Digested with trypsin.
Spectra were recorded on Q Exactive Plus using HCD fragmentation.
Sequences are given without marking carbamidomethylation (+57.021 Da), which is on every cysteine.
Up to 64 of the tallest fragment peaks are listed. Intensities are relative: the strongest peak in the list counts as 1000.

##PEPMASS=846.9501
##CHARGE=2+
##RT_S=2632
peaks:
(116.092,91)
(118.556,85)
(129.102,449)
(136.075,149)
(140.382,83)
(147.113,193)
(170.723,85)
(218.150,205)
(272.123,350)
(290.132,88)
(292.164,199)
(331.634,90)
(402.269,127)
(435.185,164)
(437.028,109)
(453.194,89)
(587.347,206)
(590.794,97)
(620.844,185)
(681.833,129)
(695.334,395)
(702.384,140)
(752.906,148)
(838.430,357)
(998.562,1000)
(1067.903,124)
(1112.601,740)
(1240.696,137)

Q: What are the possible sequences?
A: STTYKNPNSIGQAIAK (prob. 99%)

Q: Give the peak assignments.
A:
- y1 +K, 147.113
- y2 +A, 218.150
- y4 +AI, 402.269
- y6 +GQ, 587.347
- y10, 998.562
- y11 +N, 1112.601
- y12 +K, 1240.696
- y12^2, 620.844
- y13^2 +Y, 702.384
- y14^2 +T, 752.906
- b3 +STT, 290.132
- b4 +Y, 453.194
- b6 +KN, 695.334
- b13^2, 681.833
- y1-18, 129.102
- b3-18, 272.123
- b4-18, 435.185
- p-17^2, 838.430
- int. YK, 292.164
- Y immonium, 136.075

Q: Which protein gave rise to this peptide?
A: arginine--tRNA ligase (AXG93_3459s1170, A0A176W4C6), residues 155 to 170.